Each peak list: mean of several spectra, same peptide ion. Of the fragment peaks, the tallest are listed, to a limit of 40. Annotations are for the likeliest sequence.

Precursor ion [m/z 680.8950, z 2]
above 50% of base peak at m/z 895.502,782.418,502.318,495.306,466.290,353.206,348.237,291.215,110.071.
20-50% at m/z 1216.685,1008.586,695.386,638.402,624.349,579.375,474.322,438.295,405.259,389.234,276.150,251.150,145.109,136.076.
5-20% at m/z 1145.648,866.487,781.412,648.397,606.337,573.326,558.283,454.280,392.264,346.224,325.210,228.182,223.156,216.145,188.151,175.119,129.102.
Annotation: 782.418 -> y6, 895.502 -> y7, 495.306 -> y3, 291.215 -> y1, 110.071 -> imm H, 348.237 -> y2, 353.206 -> b2, 466.290 -> b3, 145.109 -> tag ion, 695.386 -> y5, 1008.586 -> y8, 251.150 -> int(HL), 624.349 -> y4, 579.375 -> b4, 438.295 -> a3, 223.156 -> int(HL-CO), 573.326 -> y9²⁺, 648.397 -> b5-H2O, 1145.648 -> y9, 325.210 -> a2, 216.145 -> b1, 606.337 -> y4-H2O, 188.151 -> a1, 866.487 -> b7
Putative IDs:
- [iTRAQ4plex]-AHLLSAEFGK[iTRAQ4plex] - 0.99
Mods: an iTRAQ 4-plex tag on the N-terminus and an iTRAQ 4-plex tag on K10; Formula: C57[13C]6H101N15[15N]2O16; Calculated mass: 1359.7754 Da; Matched intensity: 72%; Backbone bonds with an ion: 9 of 9; Residues whose order the peaks leave open: none

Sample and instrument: The origin of the sample is Plasmodium falciparum. Method used for fragmentation: HCD.